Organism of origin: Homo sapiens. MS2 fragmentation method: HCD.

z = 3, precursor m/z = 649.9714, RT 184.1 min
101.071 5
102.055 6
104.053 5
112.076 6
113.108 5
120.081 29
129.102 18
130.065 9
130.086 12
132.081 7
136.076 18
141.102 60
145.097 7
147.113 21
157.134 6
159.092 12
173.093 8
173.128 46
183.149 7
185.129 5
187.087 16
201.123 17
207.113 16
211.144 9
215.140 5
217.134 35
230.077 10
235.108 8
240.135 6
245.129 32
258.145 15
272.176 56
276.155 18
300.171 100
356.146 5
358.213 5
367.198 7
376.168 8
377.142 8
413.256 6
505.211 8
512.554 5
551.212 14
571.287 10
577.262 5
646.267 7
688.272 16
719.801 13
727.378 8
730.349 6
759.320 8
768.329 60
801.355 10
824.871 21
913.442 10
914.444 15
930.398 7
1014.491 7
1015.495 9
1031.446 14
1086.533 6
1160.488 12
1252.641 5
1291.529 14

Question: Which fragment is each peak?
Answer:
102.055 immonium E
104.053 immonium M
120.081 immonium F
129.102 y1-18
130.086 y1-17
147.113 y1
159.092 immonium W
183.149 internal LP-28
187.087 y3-18^2
211.144 internal LP
217.134 internal PF-28
245.129 internal PF
258.145 y2-18
272.176 a2
276.155 y2
300.171 b2
358.213 internal LPF
376.168 internal PFM
413.256 b3
505.211 internal PFME
512.554 y12^3
551.212 y4
646.267 y10^2
688.272 y5
719.801 y11^2
759.320 y12-18^2
768.329 y12^2
801.355 y6
824.871 y13^2
930.398 y7
1031.446 y8
1160.488 y9
1291.529 y10

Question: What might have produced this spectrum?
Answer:
1. IWLPFMETELHC[Carbamidomethyl]DEK (99%)